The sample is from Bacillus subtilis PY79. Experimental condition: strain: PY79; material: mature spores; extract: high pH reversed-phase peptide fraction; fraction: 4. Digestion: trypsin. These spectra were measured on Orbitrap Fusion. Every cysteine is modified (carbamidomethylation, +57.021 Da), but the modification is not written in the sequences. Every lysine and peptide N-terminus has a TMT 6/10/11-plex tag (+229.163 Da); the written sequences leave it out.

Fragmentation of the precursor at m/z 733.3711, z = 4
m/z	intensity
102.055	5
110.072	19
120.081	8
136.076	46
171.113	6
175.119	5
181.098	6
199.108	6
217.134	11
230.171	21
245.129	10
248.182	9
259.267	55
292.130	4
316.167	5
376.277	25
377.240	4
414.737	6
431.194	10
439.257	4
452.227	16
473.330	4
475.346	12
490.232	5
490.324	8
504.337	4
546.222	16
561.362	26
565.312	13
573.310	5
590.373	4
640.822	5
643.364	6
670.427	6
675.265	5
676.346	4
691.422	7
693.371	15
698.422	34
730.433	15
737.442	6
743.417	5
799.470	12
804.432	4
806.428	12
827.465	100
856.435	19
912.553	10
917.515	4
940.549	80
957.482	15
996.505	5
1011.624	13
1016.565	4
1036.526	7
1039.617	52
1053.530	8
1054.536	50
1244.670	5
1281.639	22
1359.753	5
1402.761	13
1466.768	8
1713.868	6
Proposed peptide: FIAHELVPFADDEYPTYQIGYGR 0.99
PTMs: only the fixed ones; Cleavages seen: 15 of 22; Source protein: Uncharacterized protein YjcH (yjcH, O31630); Location: 101-123; Species: Bacillus subtilis; Observed mass: 2929.455 Da
Identified fragments:
827.465 → b5
940.549 → b6
1039.617 → b7
1054.536 → y9
136.076 → Y immonium
698.422 → b4
561.362 → b3
230.171 → intact tag
856.435 → y7
110.072 → H immonium
546.222 → int. PFADD
452.227 → y4
957.482 → y8
693.371 → y6
565.312 → y5
1011.624 → a7
799.470 → a5
217.134 → int. PF-CO
431.194 → int. PFAD
912.553 → a6
245.129 → int. PF
120.081 → F immonium
490.324 → b2
1036.526 → y9-H2O
670.427 → a4
1713.868 → b13
199.108 → int. PT
181.098 → int. PT-H2O
171.113 → int. IG
316.167 → int. PFA
490.232 → int. PTYQ
175.119 → y1
675.265 → int. PFADDE
102.055 → E immonium
377.240 → b1
292.130 → int. YQ
439.257 → int. ELVP
676.346 → y6-NH3